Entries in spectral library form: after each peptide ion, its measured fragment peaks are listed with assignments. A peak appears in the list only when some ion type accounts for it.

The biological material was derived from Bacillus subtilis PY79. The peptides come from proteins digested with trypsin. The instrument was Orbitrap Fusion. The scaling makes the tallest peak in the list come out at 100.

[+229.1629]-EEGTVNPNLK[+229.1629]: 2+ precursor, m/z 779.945
230.171 / 79 tag ion
331.219 / 6 a1
359.214 / 9 b1
376.277 / 100 y1
488.257 / 8 b2
489.361 / 6 y2
545.279 / 6 b3
618.331 / 8 a4
646.327 / 18 b4
700.458 / 23 y4
717.402 / 7 a5
745.399 / 9 b5
814.498 / 6 y5
831.443 / 4 a6
859.437 / 20 b6
Reliability: 0.99

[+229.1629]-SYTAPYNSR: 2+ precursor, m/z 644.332
136.076 / 41 Imm-Y
175.119 / 27 y1
230.171 / 77 tag ion
245.125 / 8 y2-NH3
262.151 / 8 y2
289.208 / 12 a1
317.203 / 26 b1
359.169 / 13 y3-NH3
375.167 / 18 int. PYN
452.272 / 8 a2
462.200 / 10 int. PYNS
480.267 / 20 b2
553.319 / 10 a3
563.304 / 13 b3-H2O
581.315 / 59 b3
619.285 / 34 y5-NH3
624.357 / 18 a4
634.341 / 14 b4-H2O
635.328 / 9 precursor-H2O 2+
636.312 / 24 y5
652.352 / 100 b4
690.324 / 8 y6-NH3
707.349 / 16 y6
808.396 / 17 y7
884.474 / 11 a6
912.471 / 13 b6
971.459 / 24 y8
1026.507 / 7 b7
Reliability: 0.99

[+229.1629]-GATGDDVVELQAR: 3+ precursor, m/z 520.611
102.055 / 2 Imm-E
158.093 / 3 y1-NH3
175.120 / 9 y1
201.124 / 3 int. VE-CO
229.119 / 4 int. VE
229.131 / 2 y2-NH3
230.171 / 11 tag ion
242.151 / 3 int. LQ
246.157 / 3 y2
287.193 / 2 b1
330.235 / 2 a2
357.189 / 3 y3-NH3
358.230 / 6 b2
374.216 / 7 y3
459.278 / 7 b3
470.272 / 1 y4-NH3
487.301 / 21 y4
516.300 / 6 b4
598.333 / 3 y5-H2O
616.344 / 34 y5
628.317 / 2 y12-H2O 2+
631.327 / 16 b5
715.412 / 31 y6
728.344 / 2 b6-H2O
746.355 / 100 b6
814.481 / 1 y7
817.428 / 3 a7
845.423 / 16 b7
944.492 / 2 b8
Reliability: 0.99

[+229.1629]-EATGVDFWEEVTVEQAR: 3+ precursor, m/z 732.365
102.055 / 2 Imm-E
120.081 / 17 Imm-F
159.092 / 37 Imm-W
173.129 / 3 int. VT-CO
175.119 / 7 y1
183.113 / 2 int. VT-H2O
201.124 / 4 int. VT
229.119 / 1 int. EV
229.130 / 2 y2-NH3
230.171 / 4 tag ion
240.099 / 2 int. EQ-H2O
241.083 / 3 int. EE-H2O
246.157 / 3 y2
258.109 / 2 int. EQ
259.093 / 3 int. EE
306.161 / 1 int. FW-CO
312.156 / 2 int. EVT-H2O
316.130 / 3 int. WE
330.167 / 2 int. EVT
331.219 / 2 a1
334.156 / 2 int. FW
357.188 / 2 y3-NH3
359.214 / 6 b1
374.216 / 8 y3
402.256 / 1 a2
430.251 / 6 b2
486.233 / 2 y4-NH3
503.259 / 13 y4
531.299 / 7 b3
570.310 / 2 b4-H2O
588.321 / 19 b4
602.328 / 12 y5
659.396 / 5 a5
687.390 / 14 b5
703.376 / 33 y6
802.419 / 100 b6
913.477 / 4 y8-H2O
921.491 / 9 a7
931.486 / 22 y8
949.485 / 47 b7
1042.517 / 4 y9-H2O
1060.529 / 18 y9
1107.566 / 4 a8
1117.548 / 1 b8-H2O
1135.556 / 13 b8
1246.608 / 4 y10
1264.606 / 4 b9
Reliability: 0.99